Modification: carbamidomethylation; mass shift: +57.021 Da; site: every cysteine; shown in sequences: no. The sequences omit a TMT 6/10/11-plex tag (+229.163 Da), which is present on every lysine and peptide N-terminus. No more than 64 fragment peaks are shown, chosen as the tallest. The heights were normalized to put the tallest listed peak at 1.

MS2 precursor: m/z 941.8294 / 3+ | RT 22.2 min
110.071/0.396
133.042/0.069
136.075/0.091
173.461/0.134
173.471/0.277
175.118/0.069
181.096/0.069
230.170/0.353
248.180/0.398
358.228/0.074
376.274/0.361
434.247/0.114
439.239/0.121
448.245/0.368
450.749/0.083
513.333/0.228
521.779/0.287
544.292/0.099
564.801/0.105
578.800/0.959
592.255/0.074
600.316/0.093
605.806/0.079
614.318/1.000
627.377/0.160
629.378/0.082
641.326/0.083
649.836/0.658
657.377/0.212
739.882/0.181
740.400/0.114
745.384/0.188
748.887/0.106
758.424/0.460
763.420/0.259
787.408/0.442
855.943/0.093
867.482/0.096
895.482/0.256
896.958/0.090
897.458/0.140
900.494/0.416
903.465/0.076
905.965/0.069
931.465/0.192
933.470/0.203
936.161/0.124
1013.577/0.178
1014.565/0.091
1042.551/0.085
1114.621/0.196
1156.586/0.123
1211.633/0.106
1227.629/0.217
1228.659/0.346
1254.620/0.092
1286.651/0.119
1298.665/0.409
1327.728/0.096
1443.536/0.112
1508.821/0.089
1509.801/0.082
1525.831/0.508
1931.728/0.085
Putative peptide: QEGITHFNAAPTVNTLLCNHK
Reliability: 90%
Modifications: only the fixed ones | Molecular formula: C118[13C]8H201N33[15N]2O36S | Calculated monoisotopic mass: 2822.4903 Da | Precursor mass error: -8.5 ppm | Share of listed intensity explained: 78% | Cleavages seen: 18 of 20 | Protein's organism: Chaetomium thermophilum
Fragment annotation: 376.274 is y1 +K; 513.333 is y2 +H; 627.377 is y3 +N; 787.408 is y4 +C; 900.494 is y5 +L; 450.749 is y5^2; 1013.577 is y6 +L; 1114.621 is y7 +T; 1228.659 is y8 +N; 1327.728 is y9 +V; 1525.831 is y11 +PT; 763.420 is y11^2; 358.228 is b1 +Q; 544.292 is b3 +EG; 657.377 is b4 +I; 758.424 is b5 +T; 895.482 is b6 +H; 448.245 is b6^2; 1042.551 is b7 +F; 521.779 is b7^2; 1156.586 is b8 +N; 578.800 is b8^2; 1227.629 is b9 +A; 614.318 is b9^2; 1298.665 is b10 +A; 649.836 is b10^2; 748.887 is b12^2 +PT; 905.965 is b15^2 +VNT; 1211.633 is y8-17; 439.239 is b6-18^2; 605.806 is b9-17^2; 641.326 is b10-17^2; 739.882 is b12-18^2; 896.958 is b15-18^2; 897.458 is b15-17^2; 629.378 is a4; 867.482 is a6; 936.161 is prec-17^3; 110.071 is immonium H; 133.042 is immonium C(cam); 230.170 is cleaved tag

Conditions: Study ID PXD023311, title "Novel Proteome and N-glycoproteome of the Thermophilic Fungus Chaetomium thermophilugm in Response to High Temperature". The sample was taken from Thermochaetoides thermophila. Recorded for this sample: strain: CGMCC 3.17990; material: mycelium; medium: CCM medium; time: 3 days growth; temperature: 30, 50 and 55 °C mixed in one TMT set; fraction: 15. Proteolysis was carried out with trypsin. Measured on Q Exactive Plus (HCD).